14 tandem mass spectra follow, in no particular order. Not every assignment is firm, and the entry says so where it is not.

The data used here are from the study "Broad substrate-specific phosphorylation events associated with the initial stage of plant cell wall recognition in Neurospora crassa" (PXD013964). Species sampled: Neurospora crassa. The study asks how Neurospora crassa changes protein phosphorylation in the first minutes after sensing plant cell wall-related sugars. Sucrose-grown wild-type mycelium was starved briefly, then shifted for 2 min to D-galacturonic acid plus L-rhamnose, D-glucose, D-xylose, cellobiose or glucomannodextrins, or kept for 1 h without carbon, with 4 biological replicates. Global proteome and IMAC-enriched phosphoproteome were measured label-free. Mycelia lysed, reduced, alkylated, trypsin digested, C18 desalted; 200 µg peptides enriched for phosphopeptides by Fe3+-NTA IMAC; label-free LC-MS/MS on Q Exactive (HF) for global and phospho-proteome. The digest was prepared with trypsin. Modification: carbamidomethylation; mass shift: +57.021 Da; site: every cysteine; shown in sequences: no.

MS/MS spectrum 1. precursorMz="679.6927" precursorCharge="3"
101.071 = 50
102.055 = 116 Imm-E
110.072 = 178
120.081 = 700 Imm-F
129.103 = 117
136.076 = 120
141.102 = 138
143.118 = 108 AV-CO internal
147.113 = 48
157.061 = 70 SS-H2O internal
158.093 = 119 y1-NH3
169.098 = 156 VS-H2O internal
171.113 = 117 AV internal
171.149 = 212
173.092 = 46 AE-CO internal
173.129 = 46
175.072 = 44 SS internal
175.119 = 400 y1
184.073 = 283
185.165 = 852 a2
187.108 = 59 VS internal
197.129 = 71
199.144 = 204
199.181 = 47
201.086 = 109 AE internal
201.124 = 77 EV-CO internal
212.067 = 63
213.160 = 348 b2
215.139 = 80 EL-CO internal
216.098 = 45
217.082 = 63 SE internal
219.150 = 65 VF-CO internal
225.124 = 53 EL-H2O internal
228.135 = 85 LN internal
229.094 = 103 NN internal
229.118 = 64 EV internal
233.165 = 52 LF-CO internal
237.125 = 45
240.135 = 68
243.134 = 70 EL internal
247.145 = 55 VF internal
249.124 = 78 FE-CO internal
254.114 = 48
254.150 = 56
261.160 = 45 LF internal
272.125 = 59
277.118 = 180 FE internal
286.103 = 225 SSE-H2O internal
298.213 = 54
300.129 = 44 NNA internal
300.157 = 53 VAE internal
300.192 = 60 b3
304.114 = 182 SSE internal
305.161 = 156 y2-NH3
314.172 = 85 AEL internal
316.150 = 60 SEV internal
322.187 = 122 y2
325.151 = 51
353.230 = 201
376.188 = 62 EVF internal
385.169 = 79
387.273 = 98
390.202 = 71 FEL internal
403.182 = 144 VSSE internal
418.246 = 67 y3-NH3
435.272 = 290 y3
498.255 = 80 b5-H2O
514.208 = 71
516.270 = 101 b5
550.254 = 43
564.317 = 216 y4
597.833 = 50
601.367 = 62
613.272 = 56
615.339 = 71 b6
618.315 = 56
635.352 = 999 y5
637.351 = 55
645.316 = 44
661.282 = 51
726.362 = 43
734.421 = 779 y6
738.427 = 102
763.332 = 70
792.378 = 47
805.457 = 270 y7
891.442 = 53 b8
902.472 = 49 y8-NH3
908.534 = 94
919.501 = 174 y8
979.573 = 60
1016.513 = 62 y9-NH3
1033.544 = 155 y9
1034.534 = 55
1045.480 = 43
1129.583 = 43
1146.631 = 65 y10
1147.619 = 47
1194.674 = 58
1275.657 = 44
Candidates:
1. LVSSEVFELNNAVAELFR - firm, 99%
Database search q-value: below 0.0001 | Protein: Nuclear pore complex protein An-Nup82 (NCU00209, Q7RXL7) | Location: 678-695

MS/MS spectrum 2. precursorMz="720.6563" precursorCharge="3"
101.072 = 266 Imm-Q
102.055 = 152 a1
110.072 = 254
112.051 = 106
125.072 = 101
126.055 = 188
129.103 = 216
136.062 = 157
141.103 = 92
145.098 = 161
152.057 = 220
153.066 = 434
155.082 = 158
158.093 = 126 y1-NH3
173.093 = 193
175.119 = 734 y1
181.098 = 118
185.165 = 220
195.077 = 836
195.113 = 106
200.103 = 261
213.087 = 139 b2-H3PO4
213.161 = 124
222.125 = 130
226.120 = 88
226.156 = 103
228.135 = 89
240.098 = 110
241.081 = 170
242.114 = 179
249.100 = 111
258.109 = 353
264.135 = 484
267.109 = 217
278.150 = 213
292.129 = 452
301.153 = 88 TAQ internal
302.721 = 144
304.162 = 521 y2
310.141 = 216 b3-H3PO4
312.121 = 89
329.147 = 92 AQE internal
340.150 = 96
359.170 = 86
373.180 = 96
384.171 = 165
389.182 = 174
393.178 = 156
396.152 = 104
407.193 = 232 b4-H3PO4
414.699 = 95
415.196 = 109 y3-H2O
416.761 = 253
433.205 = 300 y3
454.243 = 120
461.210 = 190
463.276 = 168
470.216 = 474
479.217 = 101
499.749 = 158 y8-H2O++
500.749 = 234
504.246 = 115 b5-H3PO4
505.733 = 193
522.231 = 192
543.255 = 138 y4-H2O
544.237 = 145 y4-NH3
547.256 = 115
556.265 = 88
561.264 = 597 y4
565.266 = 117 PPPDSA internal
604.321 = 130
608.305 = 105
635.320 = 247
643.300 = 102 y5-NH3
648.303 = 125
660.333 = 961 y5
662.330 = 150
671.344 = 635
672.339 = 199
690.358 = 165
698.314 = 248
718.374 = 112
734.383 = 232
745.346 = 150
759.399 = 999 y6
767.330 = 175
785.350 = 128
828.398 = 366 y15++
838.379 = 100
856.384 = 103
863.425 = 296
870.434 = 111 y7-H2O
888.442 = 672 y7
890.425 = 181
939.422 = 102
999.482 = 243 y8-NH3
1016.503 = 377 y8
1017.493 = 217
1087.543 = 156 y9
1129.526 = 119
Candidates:
1. (ac)-ST(ph)PPPPDSATAQEVVQEER - fair, 80%
2. (ac)-S(ph)TPPPPDSATAQEVVQEER - speculative, 15%
Protein: WW domain-containing protein (NCU00060, U9W355) | Location: 2-20

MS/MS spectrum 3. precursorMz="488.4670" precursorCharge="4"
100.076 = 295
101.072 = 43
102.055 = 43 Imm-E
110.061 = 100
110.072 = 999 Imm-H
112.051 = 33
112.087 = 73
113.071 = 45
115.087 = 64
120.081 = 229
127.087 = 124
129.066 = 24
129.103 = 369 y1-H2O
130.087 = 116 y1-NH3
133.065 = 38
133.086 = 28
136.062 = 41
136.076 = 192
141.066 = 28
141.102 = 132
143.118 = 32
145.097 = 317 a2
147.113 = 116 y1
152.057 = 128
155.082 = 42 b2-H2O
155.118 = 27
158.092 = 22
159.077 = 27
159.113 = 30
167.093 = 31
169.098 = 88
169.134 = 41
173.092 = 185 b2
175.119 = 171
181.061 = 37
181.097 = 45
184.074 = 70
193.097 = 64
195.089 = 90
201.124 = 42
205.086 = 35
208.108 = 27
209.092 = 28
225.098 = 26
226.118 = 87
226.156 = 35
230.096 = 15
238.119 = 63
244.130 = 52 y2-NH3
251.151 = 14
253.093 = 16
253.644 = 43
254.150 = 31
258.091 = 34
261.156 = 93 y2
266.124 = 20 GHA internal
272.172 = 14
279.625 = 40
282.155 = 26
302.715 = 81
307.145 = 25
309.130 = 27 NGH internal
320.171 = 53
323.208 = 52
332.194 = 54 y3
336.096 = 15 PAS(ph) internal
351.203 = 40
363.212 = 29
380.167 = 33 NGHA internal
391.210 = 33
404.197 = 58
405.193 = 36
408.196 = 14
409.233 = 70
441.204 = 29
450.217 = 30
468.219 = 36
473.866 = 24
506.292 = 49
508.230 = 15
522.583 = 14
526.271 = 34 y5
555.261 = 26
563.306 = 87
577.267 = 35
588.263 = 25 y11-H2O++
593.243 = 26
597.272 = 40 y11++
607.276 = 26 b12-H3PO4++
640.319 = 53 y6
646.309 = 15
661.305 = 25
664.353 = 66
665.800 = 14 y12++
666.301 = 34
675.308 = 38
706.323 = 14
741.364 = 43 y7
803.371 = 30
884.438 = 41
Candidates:
1. ATPAS(ph)LHGEEHTNGHANK - good, 90%
2. AT(ph)PASLHGEEHTNGHANK - speculative, 10%
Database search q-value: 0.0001 | Protein: Reticulon-like protein (NCU06361, V5ING7) | Location: 276-293

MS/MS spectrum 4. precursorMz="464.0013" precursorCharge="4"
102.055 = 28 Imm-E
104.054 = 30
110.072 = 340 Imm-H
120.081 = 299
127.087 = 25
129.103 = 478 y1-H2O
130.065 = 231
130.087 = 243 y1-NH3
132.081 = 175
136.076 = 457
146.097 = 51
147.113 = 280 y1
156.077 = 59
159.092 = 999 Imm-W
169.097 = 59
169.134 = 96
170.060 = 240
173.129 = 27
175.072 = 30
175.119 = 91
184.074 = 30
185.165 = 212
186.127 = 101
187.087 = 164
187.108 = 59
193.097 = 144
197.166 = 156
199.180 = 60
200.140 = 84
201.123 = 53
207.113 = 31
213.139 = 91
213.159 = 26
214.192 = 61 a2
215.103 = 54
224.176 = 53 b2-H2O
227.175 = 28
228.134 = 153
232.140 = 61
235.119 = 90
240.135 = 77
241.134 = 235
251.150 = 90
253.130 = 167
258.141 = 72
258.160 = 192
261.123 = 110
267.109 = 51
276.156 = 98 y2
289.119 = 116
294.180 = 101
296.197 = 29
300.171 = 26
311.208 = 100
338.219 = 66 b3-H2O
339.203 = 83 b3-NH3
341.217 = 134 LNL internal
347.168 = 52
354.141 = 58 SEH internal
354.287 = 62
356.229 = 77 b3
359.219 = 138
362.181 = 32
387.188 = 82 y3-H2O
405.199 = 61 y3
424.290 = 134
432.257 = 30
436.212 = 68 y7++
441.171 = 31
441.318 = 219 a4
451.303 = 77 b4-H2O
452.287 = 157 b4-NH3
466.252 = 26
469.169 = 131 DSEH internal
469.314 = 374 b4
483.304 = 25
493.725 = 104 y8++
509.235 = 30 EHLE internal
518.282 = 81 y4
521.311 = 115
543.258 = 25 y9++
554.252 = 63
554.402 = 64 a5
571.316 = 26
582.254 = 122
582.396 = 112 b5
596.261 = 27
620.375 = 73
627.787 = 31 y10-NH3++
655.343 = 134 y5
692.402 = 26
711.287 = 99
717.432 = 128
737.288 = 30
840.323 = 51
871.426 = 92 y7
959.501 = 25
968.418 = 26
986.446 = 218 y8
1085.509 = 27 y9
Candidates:
1. KLNLIWVDSEHLEEK - firm, 99%
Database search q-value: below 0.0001 | Protein: CTP synthase (pyr-7, Q7RZV2) | Location: 334-348

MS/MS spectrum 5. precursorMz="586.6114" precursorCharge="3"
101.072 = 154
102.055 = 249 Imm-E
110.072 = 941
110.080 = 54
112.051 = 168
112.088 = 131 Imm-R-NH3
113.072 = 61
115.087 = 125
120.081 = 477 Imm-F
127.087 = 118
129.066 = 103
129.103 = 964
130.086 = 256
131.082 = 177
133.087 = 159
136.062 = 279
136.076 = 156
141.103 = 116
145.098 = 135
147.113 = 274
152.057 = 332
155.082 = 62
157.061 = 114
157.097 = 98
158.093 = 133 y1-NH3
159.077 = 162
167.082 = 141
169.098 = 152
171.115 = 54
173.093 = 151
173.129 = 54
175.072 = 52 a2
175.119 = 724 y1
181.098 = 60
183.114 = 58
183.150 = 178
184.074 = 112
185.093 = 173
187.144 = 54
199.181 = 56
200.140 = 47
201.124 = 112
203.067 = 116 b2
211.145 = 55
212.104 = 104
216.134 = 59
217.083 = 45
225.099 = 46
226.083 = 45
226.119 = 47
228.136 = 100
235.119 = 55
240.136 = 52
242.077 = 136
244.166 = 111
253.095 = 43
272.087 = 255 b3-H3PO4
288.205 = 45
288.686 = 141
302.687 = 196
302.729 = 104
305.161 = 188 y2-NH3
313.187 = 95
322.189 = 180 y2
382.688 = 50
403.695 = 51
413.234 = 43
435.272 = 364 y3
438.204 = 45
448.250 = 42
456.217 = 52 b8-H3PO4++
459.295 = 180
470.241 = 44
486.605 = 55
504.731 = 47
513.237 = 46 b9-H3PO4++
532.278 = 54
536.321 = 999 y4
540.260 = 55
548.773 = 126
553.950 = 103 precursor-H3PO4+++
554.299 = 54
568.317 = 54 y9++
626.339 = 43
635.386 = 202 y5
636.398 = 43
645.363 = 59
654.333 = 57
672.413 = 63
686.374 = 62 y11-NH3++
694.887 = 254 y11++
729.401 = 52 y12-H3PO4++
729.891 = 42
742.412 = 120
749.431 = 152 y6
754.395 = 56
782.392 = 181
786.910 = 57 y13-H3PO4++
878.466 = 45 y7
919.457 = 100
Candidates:
1. SDS(ph)PRKEENVTLFR - firm, 99%
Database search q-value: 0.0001 | Protein: PX domain-containing protein (NCU11324, V5IR65) | Location: 380-393

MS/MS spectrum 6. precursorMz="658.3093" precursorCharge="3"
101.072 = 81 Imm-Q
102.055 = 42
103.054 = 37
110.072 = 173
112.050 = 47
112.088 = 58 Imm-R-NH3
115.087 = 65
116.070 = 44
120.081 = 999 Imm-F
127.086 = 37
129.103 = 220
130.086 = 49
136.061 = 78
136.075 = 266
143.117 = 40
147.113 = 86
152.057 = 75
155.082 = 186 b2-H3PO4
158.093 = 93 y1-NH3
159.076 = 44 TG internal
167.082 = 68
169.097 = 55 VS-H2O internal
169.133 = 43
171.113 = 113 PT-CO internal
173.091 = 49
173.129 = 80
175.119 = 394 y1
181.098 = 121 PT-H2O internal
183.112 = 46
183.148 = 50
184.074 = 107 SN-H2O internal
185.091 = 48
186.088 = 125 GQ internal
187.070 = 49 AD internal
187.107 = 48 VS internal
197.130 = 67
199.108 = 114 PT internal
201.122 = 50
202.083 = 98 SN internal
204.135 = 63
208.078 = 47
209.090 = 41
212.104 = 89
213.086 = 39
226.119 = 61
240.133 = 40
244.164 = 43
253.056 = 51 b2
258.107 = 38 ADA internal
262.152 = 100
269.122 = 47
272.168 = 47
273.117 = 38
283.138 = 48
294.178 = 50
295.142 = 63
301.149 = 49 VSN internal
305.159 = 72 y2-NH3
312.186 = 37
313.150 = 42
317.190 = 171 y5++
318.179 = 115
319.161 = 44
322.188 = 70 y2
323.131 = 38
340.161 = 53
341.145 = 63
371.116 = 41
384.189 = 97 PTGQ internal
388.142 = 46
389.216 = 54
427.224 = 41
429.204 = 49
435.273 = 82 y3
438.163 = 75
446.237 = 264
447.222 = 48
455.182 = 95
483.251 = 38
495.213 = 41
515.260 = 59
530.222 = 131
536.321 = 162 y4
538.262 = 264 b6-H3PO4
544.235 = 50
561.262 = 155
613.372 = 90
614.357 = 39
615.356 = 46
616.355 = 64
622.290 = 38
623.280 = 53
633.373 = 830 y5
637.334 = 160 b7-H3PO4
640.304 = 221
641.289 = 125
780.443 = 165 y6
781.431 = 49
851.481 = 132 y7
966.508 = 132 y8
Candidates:
1. AT(ph)PTGQVSNADAFPTLFR - fair, 65%
2. ATPT(ph)GQVSNADAFPTLFR - speculative, 25%
3. ATPTGQVS(ph)NADAFPTLFR - speculative, 10%
Protein: PUM-HD domain-containing protein (NCU16560, V5IR29) | Location: 255-272

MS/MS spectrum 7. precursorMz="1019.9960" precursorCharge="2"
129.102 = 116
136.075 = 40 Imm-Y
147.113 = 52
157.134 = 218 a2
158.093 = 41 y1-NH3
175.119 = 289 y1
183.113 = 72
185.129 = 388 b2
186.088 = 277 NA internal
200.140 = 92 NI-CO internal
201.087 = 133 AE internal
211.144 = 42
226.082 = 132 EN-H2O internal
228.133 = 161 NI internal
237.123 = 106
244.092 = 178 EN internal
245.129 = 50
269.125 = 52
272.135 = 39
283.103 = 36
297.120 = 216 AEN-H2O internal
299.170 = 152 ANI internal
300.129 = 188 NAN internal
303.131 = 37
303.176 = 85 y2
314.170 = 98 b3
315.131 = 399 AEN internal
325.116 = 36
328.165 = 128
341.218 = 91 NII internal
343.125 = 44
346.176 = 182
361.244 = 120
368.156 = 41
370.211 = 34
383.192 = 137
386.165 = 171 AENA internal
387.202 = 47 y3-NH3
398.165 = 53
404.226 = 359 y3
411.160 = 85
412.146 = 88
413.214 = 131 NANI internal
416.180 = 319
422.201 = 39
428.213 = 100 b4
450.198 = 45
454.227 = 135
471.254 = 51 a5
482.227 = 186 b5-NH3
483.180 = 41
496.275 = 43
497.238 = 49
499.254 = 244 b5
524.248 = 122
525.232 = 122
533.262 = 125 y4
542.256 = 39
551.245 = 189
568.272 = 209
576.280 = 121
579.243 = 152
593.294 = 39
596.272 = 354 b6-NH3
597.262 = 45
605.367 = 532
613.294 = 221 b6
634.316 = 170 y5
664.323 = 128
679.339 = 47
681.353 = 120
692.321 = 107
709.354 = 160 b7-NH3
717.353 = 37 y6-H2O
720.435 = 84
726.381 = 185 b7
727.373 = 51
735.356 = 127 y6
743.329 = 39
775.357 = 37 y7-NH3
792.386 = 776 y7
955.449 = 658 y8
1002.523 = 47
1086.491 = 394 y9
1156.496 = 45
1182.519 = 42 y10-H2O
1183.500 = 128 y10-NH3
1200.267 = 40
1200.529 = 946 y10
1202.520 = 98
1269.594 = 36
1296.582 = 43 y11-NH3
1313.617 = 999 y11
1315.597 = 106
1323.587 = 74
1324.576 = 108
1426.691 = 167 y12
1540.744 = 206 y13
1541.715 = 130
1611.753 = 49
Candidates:
1. LAENANIINMYGTTETQR - firm, 99%
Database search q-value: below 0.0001 | Protein: Alpha-aminoadipate reductase (lys-3, Q1K933) | Location: 333-350

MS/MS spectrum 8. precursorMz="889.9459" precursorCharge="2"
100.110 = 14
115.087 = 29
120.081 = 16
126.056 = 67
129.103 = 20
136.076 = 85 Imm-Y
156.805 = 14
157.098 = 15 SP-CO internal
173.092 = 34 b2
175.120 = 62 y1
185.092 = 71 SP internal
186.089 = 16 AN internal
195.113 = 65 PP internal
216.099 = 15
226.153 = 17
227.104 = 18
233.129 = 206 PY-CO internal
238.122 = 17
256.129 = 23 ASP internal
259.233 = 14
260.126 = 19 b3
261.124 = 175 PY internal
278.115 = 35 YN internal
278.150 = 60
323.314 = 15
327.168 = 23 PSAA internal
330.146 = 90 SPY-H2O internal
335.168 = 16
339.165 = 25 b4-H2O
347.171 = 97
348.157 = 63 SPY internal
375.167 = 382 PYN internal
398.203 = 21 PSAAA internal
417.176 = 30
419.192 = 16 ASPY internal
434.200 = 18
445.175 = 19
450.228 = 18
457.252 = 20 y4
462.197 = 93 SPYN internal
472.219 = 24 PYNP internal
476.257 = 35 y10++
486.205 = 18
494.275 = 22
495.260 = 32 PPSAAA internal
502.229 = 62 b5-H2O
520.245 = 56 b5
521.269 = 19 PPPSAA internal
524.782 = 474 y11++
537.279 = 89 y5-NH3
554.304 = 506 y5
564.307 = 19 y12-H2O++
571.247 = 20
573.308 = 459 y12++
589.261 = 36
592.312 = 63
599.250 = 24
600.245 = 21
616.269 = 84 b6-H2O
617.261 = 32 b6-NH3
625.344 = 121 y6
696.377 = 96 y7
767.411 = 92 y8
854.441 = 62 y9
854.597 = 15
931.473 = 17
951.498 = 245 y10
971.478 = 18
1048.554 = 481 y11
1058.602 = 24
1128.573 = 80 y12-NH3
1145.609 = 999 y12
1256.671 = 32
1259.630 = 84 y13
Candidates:
1. TASPYNPPPSAAAPPANR - firm, 99%
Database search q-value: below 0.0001 | Protein: Protein transport protein sec31 (sec31, Q873A1) | Location: 1037-1054

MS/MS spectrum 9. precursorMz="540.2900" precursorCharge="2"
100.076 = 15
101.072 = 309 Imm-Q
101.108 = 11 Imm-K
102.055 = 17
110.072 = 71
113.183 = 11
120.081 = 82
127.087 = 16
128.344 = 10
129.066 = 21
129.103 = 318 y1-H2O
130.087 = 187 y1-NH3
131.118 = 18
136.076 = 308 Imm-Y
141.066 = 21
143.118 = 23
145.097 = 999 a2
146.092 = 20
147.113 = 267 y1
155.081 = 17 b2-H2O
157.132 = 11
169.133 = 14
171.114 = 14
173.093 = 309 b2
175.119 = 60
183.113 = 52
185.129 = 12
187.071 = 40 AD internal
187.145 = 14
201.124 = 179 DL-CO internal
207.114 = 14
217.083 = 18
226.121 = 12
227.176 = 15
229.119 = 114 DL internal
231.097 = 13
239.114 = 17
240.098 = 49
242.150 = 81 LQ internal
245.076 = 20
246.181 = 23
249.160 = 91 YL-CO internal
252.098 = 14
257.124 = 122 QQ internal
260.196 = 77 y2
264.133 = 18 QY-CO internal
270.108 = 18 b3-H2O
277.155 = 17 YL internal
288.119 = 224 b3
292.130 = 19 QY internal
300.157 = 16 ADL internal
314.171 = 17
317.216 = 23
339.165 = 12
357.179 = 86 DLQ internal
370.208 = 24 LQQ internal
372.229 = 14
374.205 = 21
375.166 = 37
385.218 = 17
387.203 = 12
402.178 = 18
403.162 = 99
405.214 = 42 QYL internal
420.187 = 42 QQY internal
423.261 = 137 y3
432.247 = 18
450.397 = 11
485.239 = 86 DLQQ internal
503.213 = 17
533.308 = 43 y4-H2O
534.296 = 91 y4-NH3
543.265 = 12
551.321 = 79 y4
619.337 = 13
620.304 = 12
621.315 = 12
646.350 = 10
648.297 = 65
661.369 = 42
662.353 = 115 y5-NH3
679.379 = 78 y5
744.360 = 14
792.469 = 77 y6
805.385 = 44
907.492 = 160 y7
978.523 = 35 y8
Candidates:
1. TADLQQYLK - firm, 99%
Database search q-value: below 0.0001 | Protein: C-1-tetrahydrofolate synthase, cytoplasmic (NCU03877, V5IKQ3) | Location: 387-395

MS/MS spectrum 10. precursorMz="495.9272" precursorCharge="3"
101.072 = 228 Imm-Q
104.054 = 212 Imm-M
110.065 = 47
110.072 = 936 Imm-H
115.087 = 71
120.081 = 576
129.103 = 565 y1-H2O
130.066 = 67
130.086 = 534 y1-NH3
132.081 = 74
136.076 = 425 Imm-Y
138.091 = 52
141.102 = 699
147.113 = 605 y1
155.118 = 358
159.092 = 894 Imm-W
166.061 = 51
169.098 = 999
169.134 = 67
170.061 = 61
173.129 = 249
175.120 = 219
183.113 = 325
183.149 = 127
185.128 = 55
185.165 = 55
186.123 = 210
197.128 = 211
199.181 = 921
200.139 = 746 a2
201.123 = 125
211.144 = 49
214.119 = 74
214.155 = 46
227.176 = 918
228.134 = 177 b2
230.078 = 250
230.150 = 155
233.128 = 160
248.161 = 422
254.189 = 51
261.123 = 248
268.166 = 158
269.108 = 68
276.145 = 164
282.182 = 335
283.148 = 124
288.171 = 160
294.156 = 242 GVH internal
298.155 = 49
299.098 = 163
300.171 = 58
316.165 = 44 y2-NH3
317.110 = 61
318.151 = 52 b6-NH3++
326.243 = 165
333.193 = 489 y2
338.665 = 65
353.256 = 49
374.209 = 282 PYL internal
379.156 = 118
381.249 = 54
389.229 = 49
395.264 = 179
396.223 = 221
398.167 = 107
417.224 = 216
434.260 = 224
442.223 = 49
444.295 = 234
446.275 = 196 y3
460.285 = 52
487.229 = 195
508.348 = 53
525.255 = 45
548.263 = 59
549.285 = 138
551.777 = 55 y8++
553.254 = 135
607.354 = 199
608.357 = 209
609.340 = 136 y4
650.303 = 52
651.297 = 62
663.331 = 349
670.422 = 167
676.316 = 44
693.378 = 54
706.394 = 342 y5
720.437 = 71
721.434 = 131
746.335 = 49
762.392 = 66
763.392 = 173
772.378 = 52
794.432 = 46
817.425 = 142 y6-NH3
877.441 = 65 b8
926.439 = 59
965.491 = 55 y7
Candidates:
1. NLGVHMQPYLWK - firm, 99%
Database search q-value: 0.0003 | Protein: Small ribosomal subunit protein uS11 (rps-0, Q01291) | Location: 31-42

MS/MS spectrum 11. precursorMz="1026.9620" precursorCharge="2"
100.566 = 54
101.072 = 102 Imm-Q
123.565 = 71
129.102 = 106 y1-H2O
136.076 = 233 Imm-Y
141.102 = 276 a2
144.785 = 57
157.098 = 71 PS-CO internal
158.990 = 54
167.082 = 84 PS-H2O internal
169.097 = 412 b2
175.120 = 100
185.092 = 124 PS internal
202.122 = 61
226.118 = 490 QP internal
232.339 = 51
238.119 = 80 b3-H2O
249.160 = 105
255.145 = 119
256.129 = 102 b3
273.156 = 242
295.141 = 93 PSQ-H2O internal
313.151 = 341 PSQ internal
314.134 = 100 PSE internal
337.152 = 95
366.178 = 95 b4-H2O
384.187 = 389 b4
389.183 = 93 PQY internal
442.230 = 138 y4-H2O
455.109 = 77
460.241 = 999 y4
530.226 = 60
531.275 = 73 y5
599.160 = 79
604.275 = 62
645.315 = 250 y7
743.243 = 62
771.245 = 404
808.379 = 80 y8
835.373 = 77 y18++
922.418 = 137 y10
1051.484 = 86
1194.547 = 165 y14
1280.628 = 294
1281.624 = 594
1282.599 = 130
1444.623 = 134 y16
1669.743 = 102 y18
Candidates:
1. APSQPQYSGSGAGGYGGAPSEK - good, 90%
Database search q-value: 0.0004 | Protein: Vesicular-fusion protein SEC18 (NCU03387, Q1K5G2) | Location: 50-71

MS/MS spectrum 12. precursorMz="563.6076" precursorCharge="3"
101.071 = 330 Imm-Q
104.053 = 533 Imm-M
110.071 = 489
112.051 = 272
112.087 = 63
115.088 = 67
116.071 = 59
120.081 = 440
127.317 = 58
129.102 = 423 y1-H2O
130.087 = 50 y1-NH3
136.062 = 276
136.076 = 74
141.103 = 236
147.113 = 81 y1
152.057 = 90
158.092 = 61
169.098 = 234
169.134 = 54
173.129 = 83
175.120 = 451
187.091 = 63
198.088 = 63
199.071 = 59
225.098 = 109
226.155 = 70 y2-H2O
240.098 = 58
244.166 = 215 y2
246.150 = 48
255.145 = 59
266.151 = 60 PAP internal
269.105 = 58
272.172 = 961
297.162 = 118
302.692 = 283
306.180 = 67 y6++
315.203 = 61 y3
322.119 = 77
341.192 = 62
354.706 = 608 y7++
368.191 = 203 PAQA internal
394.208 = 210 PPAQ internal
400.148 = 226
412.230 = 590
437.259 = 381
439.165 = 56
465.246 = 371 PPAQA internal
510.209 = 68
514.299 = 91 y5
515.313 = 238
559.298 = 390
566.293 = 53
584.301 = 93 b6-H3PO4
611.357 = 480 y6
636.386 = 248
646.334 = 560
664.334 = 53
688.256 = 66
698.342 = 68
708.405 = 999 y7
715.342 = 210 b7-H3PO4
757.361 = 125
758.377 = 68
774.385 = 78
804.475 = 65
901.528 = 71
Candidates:
1. AKSVS(ph)EMPAPPAQAPK - tentative, 55%
2. AKS(ph)VSEMPAPPAQAPK - tentative, 45%
Protein: Uncharacterized protein (NCU02526, Q7SHT7) | Location: 186-201

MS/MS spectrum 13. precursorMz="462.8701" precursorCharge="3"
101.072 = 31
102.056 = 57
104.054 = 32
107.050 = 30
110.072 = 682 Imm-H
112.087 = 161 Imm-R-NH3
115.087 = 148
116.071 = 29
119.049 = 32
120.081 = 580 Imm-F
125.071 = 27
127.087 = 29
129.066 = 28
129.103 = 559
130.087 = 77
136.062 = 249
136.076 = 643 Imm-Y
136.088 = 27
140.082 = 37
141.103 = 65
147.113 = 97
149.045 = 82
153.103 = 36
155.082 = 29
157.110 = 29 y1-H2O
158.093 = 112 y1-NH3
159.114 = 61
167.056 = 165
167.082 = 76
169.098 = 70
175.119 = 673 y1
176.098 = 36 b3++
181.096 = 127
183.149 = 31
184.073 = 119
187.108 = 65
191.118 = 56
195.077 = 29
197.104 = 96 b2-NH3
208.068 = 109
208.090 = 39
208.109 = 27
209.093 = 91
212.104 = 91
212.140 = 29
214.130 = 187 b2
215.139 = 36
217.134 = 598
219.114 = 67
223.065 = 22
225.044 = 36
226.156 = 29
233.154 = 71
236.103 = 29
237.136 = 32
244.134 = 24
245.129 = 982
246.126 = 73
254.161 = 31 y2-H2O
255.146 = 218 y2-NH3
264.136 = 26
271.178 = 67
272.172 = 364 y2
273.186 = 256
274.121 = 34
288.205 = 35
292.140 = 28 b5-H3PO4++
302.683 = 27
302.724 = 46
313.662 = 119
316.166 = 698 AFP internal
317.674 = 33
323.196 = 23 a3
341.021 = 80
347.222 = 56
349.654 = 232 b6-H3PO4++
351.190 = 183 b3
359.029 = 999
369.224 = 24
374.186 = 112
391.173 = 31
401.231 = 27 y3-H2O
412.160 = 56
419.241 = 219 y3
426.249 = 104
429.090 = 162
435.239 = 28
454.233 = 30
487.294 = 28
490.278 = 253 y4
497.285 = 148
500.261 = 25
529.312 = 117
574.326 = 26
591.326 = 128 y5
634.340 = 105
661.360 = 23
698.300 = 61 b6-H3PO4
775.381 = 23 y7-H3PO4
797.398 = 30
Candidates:
1. GRHYS(ph)DTAFPR - firm, 99%
Protein: Extracellular mutant protein 11 C-terminal domain-containing protein (NCU08826, Q7S8Y9) | Location: 279-289

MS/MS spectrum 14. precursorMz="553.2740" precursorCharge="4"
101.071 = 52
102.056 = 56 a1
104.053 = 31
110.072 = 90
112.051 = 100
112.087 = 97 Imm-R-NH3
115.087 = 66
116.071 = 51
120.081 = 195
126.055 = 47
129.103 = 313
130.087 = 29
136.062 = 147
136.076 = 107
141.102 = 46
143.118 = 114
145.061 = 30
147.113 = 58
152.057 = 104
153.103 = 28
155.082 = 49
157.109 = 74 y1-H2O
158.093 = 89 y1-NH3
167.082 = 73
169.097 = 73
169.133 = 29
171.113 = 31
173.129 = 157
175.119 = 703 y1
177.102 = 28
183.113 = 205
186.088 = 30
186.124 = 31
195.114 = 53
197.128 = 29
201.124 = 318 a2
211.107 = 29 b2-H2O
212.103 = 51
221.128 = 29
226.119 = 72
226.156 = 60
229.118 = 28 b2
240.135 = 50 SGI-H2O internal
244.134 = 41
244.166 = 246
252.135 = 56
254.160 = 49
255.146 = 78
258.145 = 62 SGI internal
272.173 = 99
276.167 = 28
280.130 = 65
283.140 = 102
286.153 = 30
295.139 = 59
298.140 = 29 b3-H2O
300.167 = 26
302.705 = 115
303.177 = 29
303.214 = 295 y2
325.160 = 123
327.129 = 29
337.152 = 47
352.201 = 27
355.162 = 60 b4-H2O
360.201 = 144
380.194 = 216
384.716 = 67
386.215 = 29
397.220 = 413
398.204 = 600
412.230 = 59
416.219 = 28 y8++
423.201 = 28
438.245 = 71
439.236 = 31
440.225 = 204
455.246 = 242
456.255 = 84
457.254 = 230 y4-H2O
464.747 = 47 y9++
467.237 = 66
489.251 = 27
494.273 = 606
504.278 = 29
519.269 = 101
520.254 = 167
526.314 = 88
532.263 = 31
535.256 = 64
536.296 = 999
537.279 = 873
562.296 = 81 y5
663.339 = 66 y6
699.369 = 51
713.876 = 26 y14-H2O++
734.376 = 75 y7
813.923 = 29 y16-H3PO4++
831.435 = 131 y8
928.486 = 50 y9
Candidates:
1. EVSGIS(ph)LDKTATPPATSGDKR - speculative, 35%
2. EVSGISLDKTAT(ph)PPATSGDKR - speculative, 25%
3. EVSGISLDKT(ph)ATPPATSGDKR - speculative, 15%
4. EVS(ph)GISLDKTATPPATSGDKR - speculative, 10%
Protein: non-specific serine/threonine protein kinase (NCU09202, V5IR68) | Location: 353-373